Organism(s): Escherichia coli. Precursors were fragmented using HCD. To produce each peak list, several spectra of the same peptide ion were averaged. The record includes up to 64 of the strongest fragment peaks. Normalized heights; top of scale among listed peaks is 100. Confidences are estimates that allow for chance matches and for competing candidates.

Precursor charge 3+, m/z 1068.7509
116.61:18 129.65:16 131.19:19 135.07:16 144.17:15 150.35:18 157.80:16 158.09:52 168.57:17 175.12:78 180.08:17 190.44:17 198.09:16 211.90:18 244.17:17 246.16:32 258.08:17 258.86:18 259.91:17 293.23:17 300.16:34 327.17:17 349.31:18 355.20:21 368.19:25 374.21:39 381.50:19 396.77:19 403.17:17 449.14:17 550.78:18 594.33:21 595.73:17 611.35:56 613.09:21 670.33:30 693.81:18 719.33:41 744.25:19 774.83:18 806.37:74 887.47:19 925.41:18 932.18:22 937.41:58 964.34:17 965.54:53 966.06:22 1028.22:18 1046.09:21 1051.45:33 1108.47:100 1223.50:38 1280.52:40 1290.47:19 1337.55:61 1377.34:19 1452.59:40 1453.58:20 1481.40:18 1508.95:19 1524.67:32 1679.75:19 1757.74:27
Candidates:
1) NASNDGSEGMLGAGTGM[Oxidation]DAN[Deamidated]GGN[Deamidated]GNMSSEEQAR (0.50)
2) N[Deamidated]ASNDGSEGMLGAGTGM[Oxidation]DANGGN[Deamidated]GNMSSEEQAR (0.20)
3) NASN[Deamidated]DGSEGMLGAGTGM[Oxidation]DANGGN[Deamidated]GNMSSEEQAR (0.15)
Same sequence; the site is what is uncertain.
From protein: Peptidoglycan-associated lipoprotein (pal, P0A912)
Taxon: Escherichia coli
Assigned peaks for the leading candidate: 175.12 is y1+, 246.16 is y2+, 374.21 is y3+, 719.33 is y6+, 806.37 is y7+, 937.41 is y8+, 1051.45 is y9+, 1108.47 is y10+, 1223.50 is y11+, 1280.52 is y12+, 1337.55 is y13+, 1452.59 is y14+, 158.09 is a2+, 449.14 is internal M[Oxidation]DAN[Deamidated], 1453.58 is y14+ M+1